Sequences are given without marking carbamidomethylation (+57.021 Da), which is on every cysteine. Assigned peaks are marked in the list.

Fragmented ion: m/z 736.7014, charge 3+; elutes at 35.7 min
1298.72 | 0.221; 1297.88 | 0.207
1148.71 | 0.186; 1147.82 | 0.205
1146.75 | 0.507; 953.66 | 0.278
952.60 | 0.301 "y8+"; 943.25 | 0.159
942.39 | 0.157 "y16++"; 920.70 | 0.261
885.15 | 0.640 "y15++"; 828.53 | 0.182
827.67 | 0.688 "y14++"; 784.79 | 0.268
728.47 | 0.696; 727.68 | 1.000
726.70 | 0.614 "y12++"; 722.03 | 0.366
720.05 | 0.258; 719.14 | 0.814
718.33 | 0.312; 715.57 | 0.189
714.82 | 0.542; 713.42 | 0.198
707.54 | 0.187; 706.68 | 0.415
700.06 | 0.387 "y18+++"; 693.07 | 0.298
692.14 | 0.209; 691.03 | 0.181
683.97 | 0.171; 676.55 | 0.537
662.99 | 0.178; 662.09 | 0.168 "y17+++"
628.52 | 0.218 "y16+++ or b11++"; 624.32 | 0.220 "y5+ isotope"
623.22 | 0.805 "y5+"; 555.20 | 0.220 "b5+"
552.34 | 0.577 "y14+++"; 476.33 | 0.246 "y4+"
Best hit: (pyro)-QLTNDSDNRTKSEIFSLTR
Est. probability: 90%
Modified residues: cyclisation to pyroglutamate on the N-terminus; Intensity explained: 37%; Bond coverage: 9 of 18; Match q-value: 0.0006; Measured neutral mass: 2207.082 Da; Residues the ladder does not order: S6-D7, N8-K11, S12-I14, S16-R19

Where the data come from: Source organism: Staphylococcus aureus. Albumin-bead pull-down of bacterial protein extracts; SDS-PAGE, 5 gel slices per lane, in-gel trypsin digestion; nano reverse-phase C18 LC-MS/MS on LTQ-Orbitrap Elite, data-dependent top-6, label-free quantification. Experimental condition: genotype: srtA deletion; treatment: albumin bait; extract: albumin pull-down. Protein digestion was performed with trypsin. The peptide ions were fragmented by CID; the mass spectrometer was LTQ Orbitrap Elite. Fragments were measured at unit resolution, so match them within 0.5 m/z.